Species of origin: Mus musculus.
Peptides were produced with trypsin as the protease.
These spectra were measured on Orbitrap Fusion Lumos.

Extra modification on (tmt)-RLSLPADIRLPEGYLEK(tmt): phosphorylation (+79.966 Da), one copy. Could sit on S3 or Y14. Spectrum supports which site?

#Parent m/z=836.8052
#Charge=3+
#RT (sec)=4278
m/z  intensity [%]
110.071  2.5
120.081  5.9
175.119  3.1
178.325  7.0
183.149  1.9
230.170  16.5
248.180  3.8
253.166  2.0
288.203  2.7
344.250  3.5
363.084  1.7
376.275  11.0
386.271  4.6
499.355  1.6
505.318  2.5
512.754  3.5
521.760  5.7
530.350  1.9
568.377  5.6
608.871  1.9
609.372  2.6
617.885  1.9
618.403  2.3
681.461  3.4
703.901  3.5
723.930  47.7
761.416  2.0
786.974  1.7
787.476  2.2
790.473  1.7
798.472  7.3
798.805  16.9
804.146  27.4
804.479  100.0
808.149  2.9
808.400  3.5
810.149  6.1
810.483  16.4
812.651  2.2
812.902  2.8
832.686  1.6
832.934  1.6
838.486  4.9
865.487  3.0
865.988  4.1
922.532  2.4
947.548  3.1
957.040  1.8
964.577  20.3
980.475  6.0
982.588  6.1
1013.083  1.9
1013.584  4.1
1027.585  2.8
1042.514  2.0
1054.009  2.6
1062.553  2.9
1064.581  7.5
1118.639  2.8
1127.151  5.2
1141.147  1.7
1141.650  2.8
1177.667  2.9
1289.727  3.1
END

Modified at S3: (tmt)-RLS(ph)LPADIRLPEGYLEK(tmt). Ion(s) y10++ at 723.930, y5 at 838.486 and y7 at 1064.581: match for S3, no match for Y14.

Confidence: 99%
Explained peaks: 230.170 intact tag; 253.166 y2++; 376.275 y1; 386.271 b1; 499.355 b2; 505.318 y2; 568.377 b3-H3PO4; 618.403 y3; 681.461 b4-H3PO4; 723.930 y10++; 786.974 b12-H3PO4++; 787.476 b12-H3PO4++ isotope; 804.146 precursor-H3PO4+++; 838.486 y5; 865.487 y13++; 865.988 y13++ isotope; 964.577 b7-H3PO4; 1013.083 y16-H3PO4++; 1013.584 y16-H3PO4++ isotope; 1062.553 b7; 1064.581 y7; 1177.667 y8